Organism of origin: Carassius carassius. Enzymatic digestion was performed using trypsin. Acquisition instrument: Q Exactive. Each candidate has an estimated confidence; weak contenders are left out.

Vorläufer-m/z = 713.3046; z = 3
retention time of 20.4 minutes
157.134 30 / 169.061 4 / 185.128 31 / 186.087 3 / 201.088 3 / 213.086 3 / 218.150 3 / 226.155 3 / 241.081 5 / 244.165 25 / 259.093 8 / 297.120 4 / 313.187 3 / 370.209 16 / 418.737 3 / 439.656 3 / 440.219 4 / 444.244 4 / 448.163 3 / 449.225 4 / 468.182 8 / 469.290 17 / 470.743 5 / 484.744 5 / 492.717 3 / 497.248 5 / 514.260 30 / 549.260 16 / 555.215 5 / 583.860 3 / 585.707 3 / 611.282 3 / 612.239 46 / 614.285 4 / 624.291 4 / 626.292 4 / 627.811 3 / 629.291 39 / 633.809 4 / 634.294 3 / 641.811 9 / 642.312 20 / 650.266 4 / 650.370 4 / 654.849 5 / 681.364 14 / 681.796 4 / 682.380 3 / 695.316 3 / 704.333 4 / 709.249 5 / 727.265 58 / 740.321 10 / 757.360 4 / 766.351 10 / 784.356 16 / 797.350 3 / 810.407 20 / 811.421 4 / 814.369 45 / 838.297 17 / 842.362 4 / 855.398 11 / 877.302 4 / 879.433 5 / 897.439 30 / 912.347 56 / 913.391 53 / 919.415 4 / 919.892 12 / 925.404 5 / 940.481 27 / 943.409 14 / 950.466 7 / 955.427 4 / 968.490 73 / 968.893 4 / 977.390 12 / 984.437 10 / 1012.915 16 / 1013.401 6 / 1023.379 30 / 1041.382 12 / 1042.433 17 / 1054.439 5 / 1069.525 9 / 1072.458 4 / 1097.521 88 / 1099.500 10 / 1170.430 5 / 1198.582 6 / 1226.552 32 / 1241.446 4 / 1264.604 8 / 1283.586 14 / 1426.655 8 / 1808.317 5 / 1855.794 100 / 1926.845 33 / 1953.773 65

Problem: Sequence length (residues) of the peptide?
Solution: Number of residues: 21.

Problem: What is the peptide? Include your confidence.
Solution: LAAGRPDESAEEGQDGSGS(+79.97)PK
Reliability: 99%

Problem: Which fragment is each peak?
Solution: 1855.794 [y19-H3PO4+], 1097.521 [b11+], 968.490 [b10+], 1953.773 [y19+], 727.265 [y7+], 912.347 [y9+], 612.239 [y6+], 814.369 [y9-H3PO4+], 629.291 [y7-H3PO4+], 1926.845 [y20-H3PO4+], 1226.552 [b12+], 185.128 [b2+], 1023.379 [y10-H2O+], 157.134 [a2+], 897.439 [b9+], 514.260 [y6-H3PO4+], 940.481 [a10+], 244.165 [y2+], 810.407 [b8+], 838.297 [y8-NH3+], 469.290 [b5+], 1012.915 [y20++], 370.209 [y4-H3PO4+], 549.260 [b11++], 1283.586 [b13+], 943.409 [y10-H3PO4+], 681.364 [b7+], 1041.382 [y10+], 977.390 [y19++], 1069.525 [a11+], 259.093 [EE internal], 468.182 [y4+], 950.466 [b10-H2O+], 709.249 [y7-H2O+], 484.744 [b10++], 555.215 [y5+], 879.433 [b9-H2O+], 1170.430 [y11+], 241.081 [EE-H2O internal], 1072.458 [y11-H3PO4+], 449.225 [b9++], 1241.446 [y12+], 968.893 [y19-NH3++], 440.219 [b9-H2O++], 213.086 [PD internal], 186.087 [GQ internal], 313.187 [b4+], 226.155 [y2-H2O+], 201.088 [AE internal], 448.163 [y9-NH3++], 585.707 [y11++]

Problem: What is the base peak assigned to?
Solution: Ion: y19-H3PO4+. m/z: 1855.794. Corresponds to the last 19 residues (AGRPDESAEEGQDGSGSPK), charge 1+ after loss of phosphoric acid.

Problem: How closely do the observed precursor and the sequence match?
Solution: Theoretical m/z = 713.3060, thus error = -1.9 ppm.

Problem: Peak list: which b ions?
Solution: b2, b4, b5, b7, b8, b9, b10, b11, b12 and b13.

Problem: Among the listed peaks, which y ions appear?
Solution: y2, y4, y5, y6, y7, y9, y10, y11, y12, y19 and y20.